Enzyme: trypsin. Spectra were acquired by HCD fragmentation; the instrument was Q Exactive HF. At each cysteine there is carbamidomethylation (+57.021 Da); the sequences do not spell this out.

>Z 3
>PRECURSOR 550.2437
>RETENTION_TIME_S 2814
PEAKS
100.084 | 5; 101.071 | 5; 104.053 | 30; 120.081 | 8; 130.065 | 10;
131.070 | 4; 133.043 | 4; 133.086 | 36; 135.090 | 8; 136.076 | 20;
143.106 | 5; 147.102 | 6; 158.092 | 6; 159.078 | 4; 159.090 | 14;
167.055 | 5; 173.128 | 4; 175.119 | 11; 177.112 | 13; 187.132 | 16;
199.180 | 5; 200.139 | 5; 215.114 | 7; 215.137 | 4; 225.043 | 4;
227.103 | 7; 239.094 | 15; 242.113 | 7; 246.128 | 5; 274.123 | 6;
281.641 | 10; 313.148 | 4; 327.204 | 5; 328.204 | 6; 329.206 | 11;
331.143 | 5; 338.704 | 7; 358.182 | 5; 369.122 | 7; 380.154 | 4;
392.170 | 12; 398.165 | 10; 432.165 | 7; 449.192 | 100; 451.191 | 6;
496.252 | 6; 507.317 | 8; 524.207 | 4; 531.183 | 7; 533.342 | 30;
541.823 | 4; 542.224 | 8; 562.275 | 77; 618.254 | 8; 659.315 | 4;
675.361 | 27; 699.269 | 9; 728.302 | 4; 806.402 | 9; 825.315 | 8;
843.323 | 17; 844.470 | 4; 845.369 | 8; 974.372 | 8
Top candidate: SGPAGGDWDMLIGCGR 99%
Modified residues: only the fixed ones
Calculated monoisotopic mass: 1647.7134 Da
Precursor mass error: -2.5 ppm
Backbone bonds with an ion: 10 of 15
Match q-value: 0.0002
Termini: one end was not made by the enzyme
Peaks accounted for: {"M immonium": 104.053, "C(cam) immonium": 133.043, "y1-NH3": 158.092, "W immonium": 159.090, "y1": 175.119, "y2-NH3": 215.114, "b3": 242.113, "y5^2+": 281.641, "b4": 313.148, "int. IGC": 331.143, "y3": 392.170, "int. PAGGD": 398.165, "y4-NH3": 432.165, "y4": 449.192, "b7-H2O": 524.207, "b7": 542.224, "y5": 562.275, "y6": 675.361, "b8": 728.302, "y7": 806.402, "b9-H2O": 825.315, "b9": 843.323, "b10": 974.372}